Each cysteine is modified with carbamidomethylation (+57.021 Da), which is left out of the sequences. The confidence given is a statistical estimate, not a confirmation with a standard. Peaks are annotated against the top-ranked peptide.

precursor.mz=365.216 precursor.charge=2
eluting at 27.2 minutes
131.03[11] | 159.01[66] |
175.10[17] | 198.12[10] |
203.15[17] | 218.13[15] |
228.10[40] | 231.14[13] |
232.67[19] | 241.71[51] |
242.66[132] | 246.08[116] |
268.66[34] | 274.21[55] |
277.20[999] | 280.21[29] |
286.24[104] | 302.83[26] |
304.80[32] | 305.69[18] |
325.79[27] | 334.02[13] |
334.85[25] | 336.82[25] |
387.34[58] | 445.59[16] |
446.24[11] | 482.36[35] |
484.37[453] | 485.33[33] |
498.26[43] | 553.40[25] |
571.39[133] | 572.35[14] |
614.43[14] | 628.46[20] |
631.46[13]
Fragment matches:
- y1 +R, 175.10
- y2 +V, 274.21
- y3 +L, 387.34
- y4 +P, 484.37
- y4^2, 242.66
- y5 +S, 571.39
- y5^2, 286.24
- y6 +G, 628.46
- b2 +TG, 159.01
- b3 +S, 246.08
- y5-H2O, 553.40
- y5-H2O^2, 277.20
- b3-H2O, 228.10
- y4 M+1, 485.33
- y5 M+1, 572.35
Matches:
  TGSPLVR - high, 99%
Chemical formula: C31H56N10O10 | Calculated monoisotopic mass: 728.4181 Da | Matched intensity: 82% | Bond coverage: 6 of 6 | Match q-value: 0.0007 | Protein: Oligopeptidase F (pepF, Q600D5) | Position in protein: 203-209 | Organism: Mesomycoplasma hyopneumoniae | Observed mass: 728.417 Da | Residues whose order the peaks leave open: none

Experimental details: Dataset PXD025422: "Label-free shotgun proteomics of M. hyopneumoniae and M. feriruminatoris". Organisms in this study: Mesomycoplasma hyopneumoniae 232 and Mycoplasma feriruminatoris. The sample: strain: 232; material: cells; medium: Hayflick medium without glucose with 0.5% sodium pyruvate; time: 48 h growth. enzyme=trypsin. Run on LTQ Orbitrap Velos, fragmented with CID. MS2 resolution: low (0.5 m/z tolerance).